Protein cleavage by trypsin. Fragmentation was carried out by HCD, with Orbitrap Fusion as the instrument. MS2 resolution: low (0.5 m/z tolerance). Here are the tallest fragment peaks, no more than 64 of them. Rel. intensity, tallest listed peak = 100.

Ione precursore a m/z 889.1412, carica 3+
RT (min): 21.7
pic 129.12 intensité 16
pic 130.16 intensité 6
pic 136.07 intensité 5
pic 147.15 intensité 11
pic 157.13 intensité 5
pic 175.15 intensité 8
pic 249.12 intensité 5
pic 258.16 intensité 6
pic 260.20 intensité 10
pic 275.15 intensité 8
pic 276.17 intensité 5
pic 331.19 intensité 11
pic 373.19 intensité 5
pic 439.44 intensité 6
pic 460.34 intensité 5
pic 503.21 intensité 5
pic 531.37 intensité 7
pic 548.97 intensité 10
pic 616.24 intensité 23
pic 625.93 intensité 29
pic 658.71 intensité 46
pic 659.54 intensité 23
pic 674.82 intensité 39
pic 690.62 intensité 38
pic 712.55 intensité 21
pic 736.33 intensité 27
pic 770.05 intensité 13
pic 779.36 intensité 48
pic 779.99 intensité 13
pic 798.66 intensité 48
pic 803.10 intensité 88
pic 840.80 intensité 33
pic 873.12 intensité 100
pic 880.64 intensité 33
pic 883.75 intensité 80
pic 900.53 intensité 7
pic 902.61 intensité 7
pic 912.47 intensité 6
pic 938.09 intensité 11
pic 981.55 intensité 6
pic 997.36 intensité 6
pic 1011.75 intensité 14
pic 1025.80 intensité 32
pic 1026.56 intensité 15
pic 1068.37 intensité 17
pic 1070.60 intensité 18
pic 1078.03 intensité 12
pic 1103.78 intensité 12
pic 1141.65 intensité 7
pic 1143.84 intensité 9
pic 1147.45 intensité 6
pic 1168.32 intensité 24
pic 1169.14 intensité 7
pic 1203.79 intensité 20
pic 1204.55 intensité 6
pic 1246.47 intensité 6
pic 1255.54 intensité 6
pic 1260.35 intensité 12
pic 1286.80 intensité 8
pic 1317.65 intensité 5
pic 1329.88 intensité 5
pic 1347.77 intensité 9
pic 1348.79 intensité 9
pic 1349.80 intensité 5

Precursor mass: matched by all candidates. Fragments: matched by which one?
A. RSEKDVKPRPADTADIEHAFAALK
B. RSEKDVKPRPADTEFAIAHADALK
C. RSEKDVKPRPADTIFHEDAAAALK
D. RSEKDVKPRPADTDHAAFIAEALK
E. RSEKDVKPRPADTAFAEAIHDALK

It's D: RSEKDVKPRPADTDHAAFIAEALK. b and y ion matches: 17 for A, 16 for B, 17 for C, 25 for D and 16 for E.

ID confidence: secure
Peak assignments:
y1	147.15
y2	260.20
y3	331.19
y4	460.34
y5	531.37
y10	1070.60
y12	1286.80
y19^2	1025.80
y21^2	1147.45
y23^2	1255.54
b3	373.19
b5	616.24
b9^2	548.97
b12^2	690.62
b14^2	798.66
b16^2	902.61
b17^2	938.09
b17^3	625.93
b18^2	1011.75
b18^3	674.82
b19^2	1068.37
b19^3	712.55
b20^2	1103.78
b20^3	736.33
b21^2	1168.32
b21^3	779.36
b22^2	1203.79
b22^3	803.10
b23^2	1260.35
b23^3	840.80
a1 or y1-18	129.12